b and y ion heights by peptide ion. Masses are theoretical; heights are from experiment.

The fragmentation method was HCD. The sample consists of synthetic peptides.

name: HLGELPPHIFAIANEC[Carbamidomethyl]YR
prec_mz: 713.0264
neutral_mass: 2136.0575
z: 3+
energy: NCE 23
m_z: [175.119, 251.150, 324.179, 437.214, 441.235, 497.777, 550.298, 571.311, 606.830, 627.255, 663.372, 697.338, 698.890, 741.298, 744.404, 794.390, 812.336, 820.433, 850.932, 881.463, 925.420, 943.965, 981.980, 996.457, 1000.507, 1143.525, 1256.609]
height: [0.15, 0.50, 0.05, 0.05, 1.00, 0.80, 0.15, 0.43, 0.80, 0.05, 0.50, 0.05, 0.32, 0.27, 0.05, 0.30, 0.48, 0.05, 0.10, 0.12, 0.27, 0.83, 0.05, 0.30, 0.25, 0.62, 0.18]
ann: ["y1", "b2", "b6++", "b4", "b8++", "b9++", "b5", "b10++", "b11++", "y4", "b12++", "y11++", "b13++", "y5", "b7", "y13++", "y6", "b15++", "y14++", "b8", "y7", "y16++", "b17++", "y8", "y17++", "y9", "y10"]

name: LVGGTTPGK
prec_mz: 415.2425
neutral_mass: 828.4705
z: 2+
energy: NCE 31
m_z: [147.113, 204.134, 213.160, 301.187, 402.235, 503.282, 560.304, 617.325, 716.394]
height: [0.04, 0.07, 0.15, 1.00, 0.07, 0.01, 0.05, 0.81, 0.14]
ann: ["y1", "y2", "b2", "y3", "y4", "y5", "y6", "y7", "y8"]

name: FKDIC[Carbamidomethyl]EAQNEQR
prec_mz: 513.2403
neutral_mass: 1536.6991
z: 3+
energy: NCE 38
m_z: [175.119, 276.171, 303.178, 332.660, 373.183, 391.198, 397.181, 432.220, 432.700, 504.282, 546.263, 664.312, 674.322, 745.359, 793.355, 864.392, 874.401, 1034.432]
height: [0.41, 0.23, 0.80, 0.05, 0.07, 0.36, 0.11, 0.34, 0.01, 0.16, 1.00, 0.09, 0.53, 0.25, 0.11, 0.04, 0.07, 0.02]
ann: ["y1", "b2", "y2", "b5++", "y6++", "b3", "b6++", "y3", "b7++", "b4", "y4", "b5", "y5", "y6", "b6", "b7", "y7", "y8"]

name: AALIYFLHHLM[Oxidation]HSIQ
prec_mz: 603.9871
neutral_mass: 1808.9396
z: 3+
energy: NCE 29
m_z: [143.081, 147.076, 256.166, 260.160, 347.193, 369.250, 484.251, 509.748, 566.290, 631.287, 639.824, 663.855, 721.356, 732.384, 744.371, 775.900, 777.898, 832.443, 834.440, 869.958, 881.430, 1018.489, 1131.573, 1278.641]
height: [0.20, 0.30, 0.46, 0.06, 0.01, 0.07, 0.06, 0.06, 0.09, 0.04, 0.29, 0.02, 1.00, 0.03, 0.04, 0.06, 0.57, 0.03, 0.32, 0.05, 0.06, 0.05, 0.01, 0.02]
ann: ["b2", "y1", "b3", "y2", "y3", "b4", "y4", "y8++", "y9++", "y5", "y10++", "b11++", "y11++", "b12++", "y6", "b13++", "y12++", "b14++", "y13++", "y14++", "y7", "y8", "y9", "y10"]

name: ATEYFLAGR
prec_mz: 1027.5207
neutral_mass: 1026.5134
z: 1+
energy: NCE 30
m_z: [175.119, 302.135, 465.198, 612.266, 725.350, 726.393, 796.388, 855.436]
height: [0.77, 0.25, 0.39, 0.42, 0.34, 1.00, 0.19, 0.17]
ann: ["y1", "b3", "b4", "b5", "b6", "y6", "b7", "y7"]

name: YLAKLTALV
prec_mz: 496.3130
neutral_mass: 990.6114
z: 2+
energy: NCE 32
m_z: [118.086, 231.170, 277.155, 302.207, 345.713, 348.192, 381.231, 403.255, 476.287, 516.339, 589.371, 690.419, 715.471, 761.456, 828.555, 874.540]
height: [1.00, 0.43, 0.45, 0.02, 0.02, 0.16, 0.05, 0.03, 0.09, 0.04, 0.17, 0.16, 0.61, 1.00, 0.09, 0.25]
ann: ["y1", "y2", "b2", "y3", "b6++", "b3", "b7++", "y4", "b4", "y5", "b5", "b6", "y7", "b7", "y8", "b8"]

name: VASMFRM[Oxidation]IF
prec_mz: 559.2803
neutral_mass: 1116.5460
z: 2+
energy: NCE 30
m_z: [166.086, 171.113, 258.145, 279.170, 420.199, 582.307, 692.355, 729.375, 839.390, 860.416, 947.448, 952.474, 1018.485]
height: [0.18, 0.65, 0.32, 0.03, 0.12, 0.08, 0.06, 0.35, 0.15, 0.19, 1.00, 0.08, 0.35]
ann: ["y1", "b2", "b3", "y2", "b7++", "y4", "b6", "y5", "b7", "y6", "y7", "b8", "y8"]

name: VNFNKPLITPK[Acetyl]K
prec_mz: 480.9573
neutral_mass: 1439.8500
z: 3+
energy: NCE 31
m_z: [147.113, 207.639, 214.119, 258.163, 317.218, 361.187, 414.271, 419.773, 483.821, 515.319, 540.842, 603.325, 614.377, 628.403, 671.398, 700.378, 741.487, 813.462, 838.540, 966.635, 1080.678]
height: [0.12, 0.04, 0.25, 0.03, 0.17, 0.03, 1.00, 0.06, 0.13, 0.52, 0.07, 0.03, 0.19, 0.16, 0.30, 0.01, 0.07, 0.07, 0.99, 0.08, 0.04]
ann: ["y1", "y3++", "b2", "y4++", "y2", "b3", "y3", "y7++", "y8++", "y4", "y9++", "b5", "y10++", "y5", "y11++", "b6", "y6", "b7", "y7", "y8", "y9"]

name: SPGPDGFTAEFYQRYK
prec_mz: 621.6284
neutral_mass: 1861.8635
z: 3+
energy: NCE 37
m_z: [147.113, 185.092, 242.114, 310.176, 379.203, 452.737, 454.193, 466.277, 511.215, 517.259, 552.777, 594.336, 603.301, 658.283, 676.835, 705.346, 757.399, 759.331, 762.859, 811.386, 830.368, 839.897, 888.423, 904.468, 959.411, 1033.510, 1104.547, 1205.595, 1352.663, 1409.685, 1524.712]
height: [0.20, 0.44, 0.16, 0.11, 0.11, 0.14, 0.04, 0.21, 0.08, 0.09, 0.06, 0.55, 0.16, 0.04, 0.07, 0.25, 1.00, 0.07, 0.17, 0.17, 0.04, 0.20, 0.03, 0.99, 0.07, 0.59, 0.57, 0.54, 0.08, 0.12, 0.13]
ann: ["y1", "b2", "b3", "y2", "y5++", "y6++", "b5", "y3", "b6", "y7++", "y8++", "y4", "y9++", "b7", "y10++", "y11++", "y5", "b8", "y12++", "y13++", "b9", "y14++", "y15++", "y6", "b10", "y7", "y8", "y9", "y10", "y11", "y12"]

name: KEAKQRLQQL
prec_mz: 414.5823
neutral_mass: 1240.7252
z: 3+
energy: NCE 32
m_z: [132.102, 258.145, 260.160, 329.182, 371.222, 427.764, 457.277, 491.793, 492.801, 501.303, 555.823, 557.322, 585.336, 657.404, 785.463]
height: [0.58, 0.08, 0.05, 0.19, 0.12, 0.35, 0.05, 1.00, 0.13, 0.05, 0.32, 0.05, 0.04, 0.04, 0.05]
ann: ["y1", "b2", "y2", "b3", "b6++", "b7++", "b4", "b8++", "y8++", "y4", "b9++", "y9++", "b5", "y5", "y6"]

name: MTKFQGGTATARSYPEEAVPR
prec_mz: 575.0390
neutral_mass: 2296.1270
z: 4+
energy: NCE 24
m_z: [175.119, 186.124, 221.642, 233.095, 272.172, 286.164, 371.240, 399.211, 426.208, 442.277, 459.237, 461.726, 482.916, 500.914, 533.265, 571.320, 576.279, 602.309, 636.317, 637.828, 646.322, 669.335, 688.352, 689.020, 693.339, 700.362, 722.703, 723.870, 750.360, 750.867, 774.394, 797.415, 802.905, 831.416, 851.408, 863.914, 895.445, 922.445, 928.436, 960.479, 963.954, 968.979]
height: [0.05, 0.03, 0.02, 0.07, 0.23, 0.02, 0.15, 0.25, 0.07, 0.35, 0.02, 0.05, 0.02, 0.05, 0.02, 0.23, 0.03, 0.05, 0.03, 0.16, 0.03, 0.07, 0.51, 0.26, 0.03, 0.14, 1.00, 0.42, 0.20, 0.28, 0.15, 0.08, 0.07, 0.15, 0.06, 0.16, 0.03, 0.03, 0.08, 0.04, 0.05, 0.07]
ann: ["y1", "y3++", "y4++", "b2", "y2", "y5++", "y3", "y7++", "b8++", "y4", "y12+++", "b9++", "y13+++", "b14+++", "b15+++", "y5", "b16+++", "y10++", "b5", "y11++", "y18+++", "b13++", "y12++", "y19+++", "b6", "y6", "y20+++", "y13++", "b7", "b14++", "y14++", "y7", "y15++", "y16++", "b8", "b16++", "y17++", "b9", "b17++", "y8", "b18++", "y18++"]

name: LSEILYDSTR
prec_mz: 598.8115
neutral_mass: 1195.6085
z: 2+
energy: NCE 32
m_z: [175.119, 201.123, 276.167, 330.166, 363.199, 377.690, 443.250, 478.226, 641.289, 754.373, 867.457, 996.500, 1083.532]
height: [0.06, 0.19, 0.03, 0.45, 0.33, 0.02, 0.15, 0.28, 0.86, 1.00, 0.39, 0.26, 0.26]
ann: ["y1", "b2", "y2", "b3", "y3", "y6++", "b4", "y4", "y5", "y6", "y7", "y8", "y9"]

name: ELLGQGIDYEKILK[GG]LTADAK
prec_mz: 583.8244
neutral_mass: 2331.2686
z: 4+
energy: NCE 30
m_z: [147.113, 218.150, 243.134, 333.177, 404.214, 413.239, 430.745, 487.287, 505.262, 541.298, 572.317, 598.000, 598.320, 607.877, 618.346, 640.686, 659.693, 672.398, 697.388, 711.404, 729.395, 736.903, 753.930, 811.443, 860.484, 867.985, 896.496, 973.568, 989.036, 1086.652]
height: [0.07, 0.35, 0.20, 0.06, 0.12, 0.03, 0.06, 0.06, 0.27, 0.03, 0.02, 0.03, 0.16, 0.11, 0.26, 0.06, 0.03, 0.17, 0.11, 0.02, 0.02, 0.02, 0.33, 1.00, 0.14, 0.09, 0.46, 0.12, 0.10, 0.07]
ann: ["y1", "y2", "b2", "y3", "y4", "b4", "y7++", "y8++", "y5", "b5", "b14+++", "y15+++", "b6", "y10++", "y6", "y16+++", "y17+++", "y11++", "y18+++", "b7", "b19+++", "b13++", "y12++", "y13++", "y7", "y14++", "y15++", "y8", "y17++", "y9"]